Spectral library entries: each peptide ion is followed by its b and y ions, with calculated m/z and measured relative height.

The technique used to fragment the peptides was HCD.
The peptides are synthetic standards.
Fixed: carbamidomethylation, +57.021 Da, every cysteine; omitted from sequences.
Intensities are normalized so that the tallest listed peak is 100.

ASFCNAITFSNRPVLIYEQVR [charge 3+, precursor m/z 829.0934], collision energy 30
1164.102 = 7 "y19^2+"; 1116.641 = 14 "y9"; 1090.568 = 41 "y18^2+"; 1010.552 = 54 "y17^2+"; 953.531 = 34 "y16^2+"; 918.012 = 74 "y15^2+"
861.470 = 100 "y14^2+"; 810.946 = 20 "y13^2+"; 737.412 = 22 "y12^2+"; 694.352 = 7 "y5"; 651.255 = 7 "b6"; 402.246 = 6 "y3"
306.145 = 14 "b3"; 266.148 = 5 "y4^2+"; 201.627 = 4 "y3^2+"; 175.119 = 15 "y1"

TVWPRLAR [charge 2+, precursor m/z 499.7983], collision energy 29
824.478 = 46 "b7"; 798.473 = 33 "y6"; 612.394 = 29 "y5"; 449.275 = 13 "y7^2+"; 399.740 = 82 "y6^2+"; 387.203 = 6 "b3"
359.240 = 7 "y3"; 306.701 = 24 "y5^2+"; 201.123 = 58 "b2"; 175.119 = 100 "y1"

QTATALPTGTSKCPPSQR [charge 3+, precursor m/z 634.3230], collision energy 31
1428.726 = 1 "y13"; 1414.699 = 1 "b14"; 1317.647 = 3 "b13"; 1315.642 = 14 "y12"; 1218.590 = 3 "y11"; 1117.542 = 4 "y10"
1060.520 = 2 "y9"; 959.473 = 6 "y8"; 942.489 = 1 "b10"; 886.952 = 3 "y17^2+"; 872.441 = 4 "y7"; 836.428 = 14 "y16^2+"
800.909 = 11 "y15^2+"; 750.385 = 12 "y14^2+"; 744.346 = 21 "y6"; 714.867 = 27 "y13^2+"; 659.327 = 22 "b13^2+"; 658.325 = 100 "y12^2+"
609.798 = 6 "y11^2+"; 586.320 = 2 "b6"; 584.315 = 40 "y5"; 559.275 = 6 "y10^2+"; 530.764 = 1 "y9^2+"; 487.262 = 7 "y4"
480.240 = 1 "y8^2+"; 436.724 = 1 "y7^2+"; 390.210 = 1 "y3"; 372.677 = 2 "y6^2+"; 301.151 = 3 "b3"; 292.661 = 4 "y5^2+"
244.135 = 3 "y4^2+"; 230.114 = 8 "b2"; 175.119 = 5 "y1"

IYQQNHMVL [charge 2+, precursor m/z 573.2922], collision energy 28
1032.493 = 93 "y8"; 1014.483 = 28 "b8"; 915.414 = 63 "b7"; 869.430 = 100 "y7"; 784.374 = 35 "b6"; 741.371 = 39 "y6"
499.270 = 23 "y4"; 458.211 = 26 "b7^2+"; 435.219 = 24 "y7^2+"; 392.690 = 33 "b6^2+"; 277.155 = 64 "b2"; 231.170 = 27 "y2"
132.102 = 71 "y1"

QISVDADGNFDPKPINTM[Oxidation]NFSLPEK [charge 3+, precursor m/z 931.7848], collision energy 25
1631.846 = 11 "y14"; 1406.698 = 9 "y12"; 1276.602 = 37 "y23^2+"; 1233.086 = 8 "y22^2+"; 1196.562 = 3 "y10"; 1183.552 = 35 "y21^2+"
1162.501 = 5 "b11"; 1126.039 = 19 "y20^2+"; 1090.520 = 19 "y19^2+"; 1082.519 = 3 "y9"; 1033.007 = 16 "y18^2+"; 1004.496 = 4 "y17^2+"
947.474 = 7 "y16^2+"; 873.940 = 7 "y15^2+"; 816.427 = 100 "y14^2+"; 703.853 = 15 "y12^2+"; 573.324 = 5 "y5"; 543.277 = 2 "b5"
486.292 = 3 "y4"; 373.208 = 37 "y3"; 329.182 = 6 "b3"; 242.150 = 25 "b2"; 187.108 = 4 "y3^2+"; 147.113 = 4 "y1"

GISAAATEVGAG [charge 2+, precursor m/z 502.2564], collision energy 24
857.436 = 74 "b10"; 833.400 = 11 "y10"; 800.415 = 29 "b9"; 701.346 = 28 "b8"; 675.331 = 16 "y8"; 604.294 = 25 "y7"
572.304 = 28 "b7"; 533.257 = 90 "y6"; 471.256 = 72 "b6"; 432.209 = 43 "y5"; 400.219 = 48 "b5"; 329.182 = 16 "b4"
303.166 = 89 "y4"; 258.145 = 29 "b3"; 204.098 = 100 "y3"; 171.113 = 75 "b2"; 147.076 = 74 "y2"

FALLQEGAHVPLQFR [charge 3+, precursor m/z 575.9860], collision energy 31
1281.670 = 3 "y11"; 1153.611 = 12 "y10"; 1024.569 = 13 "y9"; 967.547 = 6 "y8"; 896.510 = 20 "y7"; 789.941 = 23 "y14^2+"
759.451 = 21 "y6"; 754.423 = 58 "y13^2+"; 697.881 = 55 "y12^2+"; 660.383 = 100 "y5"; 641.339 = 25 "y11^2+"; 577.309 = 14 "y10^2+"
563.330 = 2 "y4"; 512.788 = 8 "y9^2+"; 450.246 = 4 "y3"; 448.759 = 5 "y7^2+"; 445.281 = 1 "b4"; 332.197 = 17 "b3"
330.695 = 5 "y5^2+"; 322.187 = 3 "y2"; 219.113 = 52 "b2"; 175.119 = 4 "y1"

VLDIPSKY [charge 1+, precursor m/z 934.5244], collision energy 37
607.345 = 6 "y5"; 494.261 = 46 "y4"; 397.208 = 23 "y3"; 328.187 = 100 "b3"; 310.176 = 49 "y2"; 213.160 = 41 "b2"

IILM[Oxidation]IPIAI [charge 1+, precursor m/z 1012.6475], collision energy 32
600.379 = 11 "b5"; 526.360 = 15 "y5"; 487.295 = 100 "b4"; 413.276 = 36 "y4"; 340.259 = 56 "b3"; 227.175 = 29 "b2"

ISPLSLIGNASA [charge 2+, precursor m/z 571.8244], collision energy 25
966.562 = 34 "b10"; 942.525 = 19 "y10"; 732.389 = 19 "y8"; 724.460 = 71 "b7"; 645.357 = 33 "y7"; 611.376 = 86 "b6"
532.273 = 72 "y6"; 498.292 = 29 "b5"; 419.188 = 100 "y5"; 411.260 = 69 "b4"; 298.176 = 24 "b3"; 248.124 = 24 "y3"
201.123 = 37 "b2"; 177.087 = 82 "y2"